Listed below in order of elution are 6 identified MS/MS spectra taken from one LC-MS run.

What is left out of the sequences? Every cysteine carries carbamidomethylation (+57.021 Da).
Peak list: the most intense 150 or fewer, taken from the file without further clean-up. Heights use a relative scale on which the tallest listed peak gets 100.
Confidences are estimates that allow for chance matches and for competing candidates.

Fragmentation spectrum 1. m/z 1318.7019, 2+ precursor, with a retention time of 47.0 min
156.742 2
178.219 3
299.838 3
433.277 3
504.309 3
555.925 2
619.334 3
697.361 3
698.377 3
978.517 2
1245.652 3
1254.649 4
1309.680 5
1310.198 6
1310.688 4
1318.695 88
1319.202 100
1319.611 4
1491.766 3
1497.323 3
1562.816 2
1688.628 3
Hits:
1. SPRPTSAPAITQGQVAEGGVLDASAKK	90%
Assignments: 1319.202 precursor(2+) iso1 | 1318.695 precursor(2+) | 1310.198 precursor-NH3(2+) | 1309.680 precursor-H2O(2+) | 1310.688 precursor-NH3(2+) iso1 | 1245.652 b26(2+) | 504.309 y5 | 619.334 y6 | 1491.766 b15 | 697.361 b7 | 433.277 y4 | 1562.816 b16 | 978.517 b10

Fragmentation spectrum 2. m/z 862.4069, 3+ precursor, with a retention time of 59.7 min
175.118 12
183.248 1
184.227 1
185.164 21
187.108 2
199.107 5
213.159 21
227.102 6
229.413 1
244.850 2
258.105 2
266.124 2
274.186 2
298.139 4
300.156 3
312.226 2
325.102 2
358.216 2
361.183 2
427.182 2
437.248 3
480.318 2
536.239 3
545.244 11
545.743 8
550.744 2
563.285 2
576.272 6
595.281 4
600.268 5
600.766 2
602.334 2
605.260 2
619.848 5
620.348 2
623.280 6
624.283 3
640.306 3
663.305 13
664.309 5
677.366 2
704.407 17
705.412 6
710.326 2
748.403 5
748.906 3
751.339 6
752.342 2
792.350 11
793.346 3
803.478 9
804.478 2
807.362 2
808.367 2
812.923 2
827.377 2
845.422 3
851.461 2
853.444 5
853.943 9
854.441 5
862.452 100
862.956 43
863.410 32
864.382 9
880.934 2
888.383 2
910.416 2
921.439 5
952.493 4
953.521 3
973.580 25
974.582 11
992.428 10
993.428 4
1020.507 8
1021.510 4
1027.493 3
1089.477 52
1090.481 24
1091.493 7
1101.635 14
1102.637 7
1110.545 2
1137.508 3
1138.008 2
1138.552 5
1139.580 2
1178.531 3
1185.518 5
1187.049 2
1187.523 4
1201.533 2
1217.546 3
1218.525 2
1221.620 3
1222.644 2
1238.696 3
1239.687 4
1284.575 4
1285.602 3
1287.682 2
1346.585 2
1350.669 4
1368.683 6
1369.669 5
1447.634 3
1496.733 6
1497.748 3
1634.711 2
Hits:
1. VLVSVSEHTWTEQPEAESSQADR	99%
Assignments: 1089.477 y10 | 1090.481 y10 iso1 | 185.164 a2 | 213.159 b2 | 663.305 y6 | 175.118 y1 | 792.350 y7 | 545.244 y10(2+) | 992.428 y9 | 545.743 y10(2+) iso1 | 1091.493 y10 iso2 | 1496.733 b13 | 227.102 int. PE | 1368.683 b12 | 576.272 y5 | 600.268 y11-H2O(2+) | 664.309 y6 iso1 | 199.107 int. PE-CO | 993.428 y9 iso1 | 298.139 int. PEA | 952.493 b9 | 1350.669 b12-H2O | 793.346 y7 iso1 | 1178.531 y21-NH3(2+) | 1137.508 y20(2+) | 1217.546 y11 | 1221.620 b11-H2O | 1497.748 b13 iso1 | 1447.634 y13 | 536.239 y10-H2O(2+) | 1187.049 y21(2+) | 361.183 y3 | 1346.585 y12 | 427.182 int. PEAE | 480.318 b5-H2O | 1138.008 y20(2+) iso1 | 600.766 y11-H2O(2+) iso1 | 312.226 b3 | 851.461 b8 | 187.108 int. VS
Likely co-fragmented peptide: VEAADHQGIVPAVYVR, charge 2, m/z 862.46; its peaks: 274.186 y2 | 300.156 b3 | 437.248 y3 | 623.280 b6 | 704.407 y6 | 751.339 b7 | 803.478 y7 | 921.439 b9 | 973.580 y9 | 1020.507 b10 | 1101.635 y10 | 1238.696 y11

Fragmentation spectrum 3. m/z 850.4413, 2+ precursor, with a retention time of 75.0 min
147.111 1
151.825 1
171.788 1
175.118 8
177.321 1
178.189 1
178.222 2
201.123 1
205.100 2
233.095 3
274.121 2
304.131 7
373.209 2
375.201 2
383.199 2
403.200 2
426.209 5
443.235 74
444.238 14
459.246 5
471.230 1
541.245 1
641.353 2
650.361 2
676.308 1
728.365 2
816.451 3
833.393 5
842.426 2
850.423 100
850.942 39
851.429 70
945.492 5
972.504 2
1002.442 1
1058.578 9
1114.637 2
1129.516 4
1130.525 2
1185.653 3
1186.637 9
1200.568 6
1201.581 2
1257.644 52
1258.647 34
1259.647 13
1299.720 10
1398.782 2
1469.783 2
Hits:
1. IRELESMIGIDPGNR	90%
Assignments: 443.235 y4 | 1257.644 b11 | 1258.647 b11 iso1 | 444.238 y4 iso1 | 1259.647 b11 iso2 | 175.118 y1 | 426.209 y4-NH3 | 972.504 b8 | 728.365 y7 | 641.353 b5

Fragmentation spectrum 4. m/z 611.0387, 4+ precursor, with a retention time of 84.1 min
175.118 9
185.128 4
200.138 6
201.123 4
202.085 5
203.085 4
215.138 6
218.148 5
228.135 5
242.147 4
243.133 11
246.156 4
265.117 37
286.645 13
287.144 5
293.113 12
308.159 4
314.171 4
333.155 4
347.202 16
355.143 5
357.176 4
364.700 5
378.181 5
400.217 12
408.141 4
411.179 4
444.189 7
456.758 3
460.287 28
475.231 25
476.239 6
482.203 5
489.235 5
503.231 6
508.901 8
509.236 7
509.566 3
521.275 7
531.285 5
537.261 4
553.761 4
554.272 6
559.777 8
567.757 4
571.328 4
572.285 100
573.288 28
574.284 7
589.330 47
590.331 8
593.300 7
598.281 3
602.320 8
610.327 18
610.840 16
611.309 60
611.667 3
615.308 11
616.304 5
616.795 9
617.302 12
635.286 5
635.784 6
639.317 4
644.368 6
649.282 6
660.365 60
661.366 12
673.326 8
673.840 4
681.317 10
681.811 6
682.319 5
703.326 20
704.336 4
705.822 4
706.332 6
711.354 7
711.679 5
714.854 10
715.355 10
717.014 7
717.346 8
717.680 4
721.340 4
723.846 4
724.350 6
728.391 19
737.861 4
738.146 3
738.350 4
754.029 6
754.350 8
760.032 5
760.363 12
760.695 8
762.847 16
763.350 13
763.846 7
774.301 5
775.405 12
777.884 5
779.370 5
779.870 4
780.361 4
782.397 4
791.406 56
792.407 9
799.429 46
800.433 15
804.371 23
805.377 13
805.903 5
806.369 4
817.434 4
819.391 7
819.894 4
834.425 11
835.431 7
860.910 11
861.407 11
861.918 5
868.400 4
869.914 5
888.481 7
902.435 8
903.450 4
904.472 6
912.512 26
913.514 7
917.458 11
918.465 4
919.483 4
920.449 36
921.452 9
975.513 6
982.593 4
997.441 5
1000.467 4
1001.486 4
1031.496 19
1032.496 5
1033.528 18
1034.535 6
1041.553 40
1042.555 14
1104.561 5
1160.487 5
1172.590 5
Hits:
1. YEDTQHILCHLNITMPPCAK	99%
Assignments: 572.285 y5 | 265.117 a2 | 573.288 y5 iso1 | 475.231 y4 | 804.371 y7 | 703.326 y6 | 1031.496 y9 | 762.847 b12(2+) | 763.350 b12(2+) iso1 | 805.377 y7 iso1 | 286.645 y5(2+) | 760.363 y19(3+) iso1 | 293.113 b2 | 834.425 y14(2+) | 860.910 b14-H2O(2+) | 917.458 y8 | 861.407 b14-H2O(2+) iso1 | 508.901 b12(3+) | 717.346 y18(3+) iso1 | 760.695 y19(3+) iso2 | 717.014 y18(3+) | 819.391 b13(2+) | 509.236 b12(3+) iso1 | 763.846 b12(2+) iso2 | 649.282 b10(2+) | 476.239 y4 iso1 | 200.138 y2-H2O | 218.148 y2 | 1032.496 y9 iso1 | 869.914 b14(2+) | 777.884 y13(2+) | 378.181 y3 | 1160.487 b9 | 287.144 y5(2+) iso1 | 355.143 int. PPC | 760.032 y19(3+) | 774.301 b6 | 411.179 int. LCH | 918.465 y8 iso1 | 704.336 y6 iso1 | 819.894 b13(2+) iso1 | 717.680 y18(3+) iso2 | 201.123 y2-NH3 | 408.141 b3 | 705.822 b11(2+) | 721.340 y12(2+) | 1000.467 b8 | 509.566 b12(3+) iso2
Likely co-fragmented peptide: KTQEQLALEMAELTAR, charge 3, m/z 611.32; its peaks: 175.118 y1 | 246.156 y2 | 347.202 y3 | 460.287 y4 | 589.330 y5 | 615.308 b5 | 660.365 y6 | 728.391 b6 | 791.406 y7 | 799.429 b7 | 912.512 b8 | 920.449 y8 | 1033.528 y9 | 1041.553 b9 | 1172.590 b10

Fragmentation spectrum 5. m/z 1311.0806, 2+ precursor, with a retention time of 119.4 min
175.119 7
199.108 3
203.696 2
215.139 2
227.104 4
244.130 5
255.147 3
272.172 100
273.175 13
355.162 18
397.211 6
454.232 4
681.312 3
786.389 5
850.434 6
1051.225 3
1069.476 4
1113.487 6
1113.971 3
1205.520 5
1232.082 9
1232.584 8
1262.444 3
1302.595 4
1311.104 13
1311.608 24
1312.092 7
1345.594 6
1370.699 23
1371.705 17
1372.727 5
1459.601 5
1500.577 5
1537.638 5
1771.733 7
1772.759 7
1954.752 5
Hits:
1. (-17.03)-QALTPEQVSFCATHMQQYMDPR	90%
Assignments: 272.172 y2 | 355.162 int. PEQ | 273.175 y2 iso1 | 1771.733 y14 | 175.119 y1 | 397.211 b4 | 850.434 b8 | 1205.520 y9 | 1537.638 y12 | 227.104 int. PE | 454.232 int. PEQV | 681.312 y5 | 255.147 y2-NH3 | 199.108 int. TP | 215.139 int. LT

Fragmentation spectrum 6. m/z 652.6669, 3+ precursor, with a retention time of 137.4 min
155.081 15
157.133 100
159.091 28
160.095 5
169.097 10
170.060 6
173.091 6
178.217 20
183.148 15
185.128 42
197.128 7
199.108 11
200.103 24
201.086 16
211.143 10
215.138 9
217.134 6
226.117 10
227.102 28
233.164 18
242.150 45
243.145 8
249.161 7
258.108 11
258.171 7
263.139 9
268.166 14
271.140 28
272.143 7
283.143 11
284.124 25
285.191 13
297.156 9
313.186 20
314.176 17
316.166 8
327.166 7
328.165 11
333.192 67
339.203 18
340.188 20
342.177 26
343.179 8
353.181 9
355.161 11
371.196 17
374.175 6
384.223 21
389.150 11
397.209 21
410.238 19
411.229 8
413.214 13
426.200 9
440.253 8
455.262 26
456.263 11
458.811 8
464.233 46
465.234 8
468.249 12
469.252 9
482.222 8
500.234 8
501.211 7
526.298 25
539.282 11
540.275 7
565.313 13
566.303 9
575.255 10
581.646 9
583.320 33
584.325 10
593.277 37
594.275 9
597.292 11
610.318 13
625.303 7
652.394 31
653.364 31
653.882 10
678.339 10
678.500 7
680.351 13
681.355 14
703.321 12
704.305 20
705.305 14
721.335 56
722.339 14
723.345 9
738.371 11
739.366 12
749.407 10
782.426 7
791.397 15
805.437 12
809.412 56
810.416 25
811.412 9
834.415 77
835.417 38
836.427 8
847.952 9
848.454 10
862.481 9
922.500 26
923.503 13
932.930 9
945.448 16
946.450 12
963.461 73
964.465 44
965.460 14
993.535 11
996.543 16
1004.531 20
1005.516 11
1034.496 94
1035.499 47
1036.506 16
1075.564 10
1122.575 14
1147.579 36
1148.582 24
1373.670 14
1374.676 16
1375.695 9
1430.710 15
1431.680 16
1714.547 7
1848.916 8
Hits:
1. ALGAAAAGPELAELQEMWK	99%
Assignments: 157.133 a2 | 1034.496 y8 | 834.415 y6 | 963.461 y7 | 333.192 y2 | 721.335 y5 | 809.412 b10 | 1035.499 y8 iso1 | 464.233 y3 | 242.150 b3 | 964.465 y7 iso1 | 185.128 b2 | 835.417 y6 iso1 | 593.277 y4 | 1147.579 y9 | 583.320 b8 | 227.102 int. PE | 159.091 immonium W | 271.140 int. GAAA | 922.500 b11 | 455.262 b6 | 284.124 int. GPE | 526.298 b7 | 810.416 b10 iso1 | 200.103 int. GAA | 1148.582 y9 iso1 | 397.209 int. GPEL | 384.223 b5 | 313.186 b4 | 340.188 int. PEL | 704.305 y5-NH3 | 1036.506 y8 iso2 | 201.086 int. AE | 945.448 y7-H2O | 1374.676 y11 iso1 | 791.397 b10-H2O | 1430.710 y12 | 155.081 int. GP | 1122.575 b13 | 705.305 y5-NH3 iso1 | 1373.670 y11 | 722.339 y5 iso1 | 565.313 b8-H2O | 923.503 b11 iso1 | 285.191 a4 | 703.321 y5-H2O | 946.450 y7-H2O iso1 | 456.263 b6 iso1 | 993.535 b12 | 355.161 int. AGPE | 199.108 int. PE-CO | 258.108 int. QE | 389.150 int. QEM | 226.117 int. AGP | 678.339 y11-H2O(2+) | 575.255 y4-H2O | 584.325 b8 iso1 | 811.412 b10 iso2 | 297.156 int. AAGP | 594.275 y4 iso1 | 723.345 y5 iso2 | 500.234 int. ELQE | 465.234 y3 iso1 | 836.427 y6 iso2 | 316.166 y2-NH3 | 272.143 int. GAAA iso1 | 173.091 int. AE-CO | 160.095 immonium W iso1

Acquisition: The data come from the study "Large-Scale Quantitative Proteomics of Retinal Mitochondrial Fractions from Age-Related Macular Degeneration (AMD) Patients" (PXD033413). In terms of species, the sample is from Homo sapiens. The sample: material: retinal pigment epithelium, organelle-enriched fraction; clinical group: early AMD (Minnesota Grading System stage 2). Enzymatic digestion was performed using trypsin. Spectra were acquired on Orbitrap Fusion Lumos.